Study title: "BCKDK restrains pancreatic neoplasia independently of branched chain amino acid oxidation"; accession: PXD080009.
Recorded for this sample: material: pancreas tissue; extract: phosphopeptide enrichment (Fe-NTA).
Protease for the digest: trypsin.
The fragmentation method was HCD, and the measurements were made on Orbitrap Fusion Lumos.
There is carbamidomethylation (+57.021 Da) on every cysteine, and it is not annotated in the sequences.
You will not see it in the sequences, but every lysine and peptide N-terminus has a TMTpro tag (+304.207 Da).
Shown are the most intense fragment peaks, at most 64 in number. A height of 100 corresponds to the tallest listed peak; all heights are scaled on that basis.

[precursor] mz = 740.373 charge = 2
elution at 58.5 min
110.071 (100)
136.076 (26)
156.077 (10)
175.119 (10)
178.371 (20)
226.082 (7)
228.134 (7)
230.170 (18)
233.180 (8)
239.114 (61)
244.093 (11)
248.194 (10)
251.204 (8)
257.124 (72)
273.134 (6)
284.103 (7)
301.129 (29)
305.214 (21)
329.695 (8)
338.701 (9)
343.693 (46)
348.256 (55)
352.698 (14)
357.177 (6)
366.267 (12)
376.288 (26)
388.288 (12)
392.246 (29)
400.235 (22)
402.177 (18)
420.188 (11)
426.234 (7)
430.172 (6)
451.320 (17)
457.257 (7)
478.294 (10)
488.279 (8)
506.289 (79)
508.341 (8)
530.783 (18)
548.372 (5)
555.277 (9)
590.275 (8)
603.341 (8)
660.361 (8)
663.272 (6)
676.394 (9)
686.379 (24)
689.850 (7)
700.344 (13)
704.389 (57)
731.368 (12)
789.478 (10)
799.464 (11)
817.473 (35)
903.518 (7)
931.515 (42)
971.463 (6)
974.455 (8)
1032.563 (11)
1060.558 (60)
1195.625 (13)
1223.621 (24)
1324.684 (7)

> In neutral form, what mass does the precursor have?
1478.731 Da, i.e. (m/z − 1.00728) × 2.

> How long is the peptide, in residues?
10 residues long.

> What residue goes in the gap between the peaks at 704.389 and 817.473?
The gap is 113.084, which matches leucine or isoleucine (L/I), residue mass 113.084.

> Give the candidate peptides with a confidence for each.
SNPTLNEYHT
Posterior probability: 99%
Other contenders: nothing close

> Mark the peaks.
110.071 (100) imm(H)
136.076 (26) imm(Y)
156.077 (10) ?
175.119 (10) ?
178.371 (20) ?
226.082 (7) internal NE-H2O
228.134 (7) internal LN
230.170 (18) ?
233.180 (8) ?
239.114 (61) y2-H2O
244.093 (11) internal NE
248.194 (10) ?
251.204 (8) ?
257.124 (72) y2
273.134 (6) internal YH-CO
284.103 (7) ?
301.129 (29) internal YH
305.214 (21) tag ion
329.695 (8) ?
338.701 (9) ?
343.693 (46) ?
348.256 (55) ?
352.698 (14) ?
357.177 (6) internal LNE
366.267 (12) ?
376.288 (26) ?
388.288 (12) ?
392.246 (29) b1
400.235 (22) ?
402.177 (18) y3-H2O
420.188 (11) y3
426.234 (7) internal NPTL
430.172 (6) internal EYH
451.320 (17) ?
457.257 (7) ?
478.294 (10) a2
488.279 (8) b2-H2O
506.289 (79) b2
508.341 (8) ?
530.783 (18) ?
548.372 (5) ?
555.277 (9) internal PTLNE
590.275 (8) ?
603.341 (8) b3
660.361 (8) ?
663.272 (6) y5
676.394 (9) a4
686.379 (24) b4-H2O
689.850 (7) ?
700.344 (13) ?
704.389 (57) b4
731.368 (12) p-H2O++
789.478 (10) a5
799.464 (11) b5-H2O
817.473 (35) b5
903.518 (7) a6
931.515 (42) b6
971.463 (6) ?
974.455 (8) y8
1032.563 (11) a7
1060.558 (60) b7
1195.625 (13) a8
1223.621 (24) b8
1324.684 (7) ?

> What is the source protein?
Apolipoprotein A-I (Apoa1, Q00623), residues 206 to 215.

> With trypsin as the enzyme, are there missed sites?
It has none.

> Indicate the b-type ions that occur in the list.
b1, b2, b3, b4, b5, b6, b7 and b8.

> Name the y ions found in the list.
y2, y3, y5 and y8.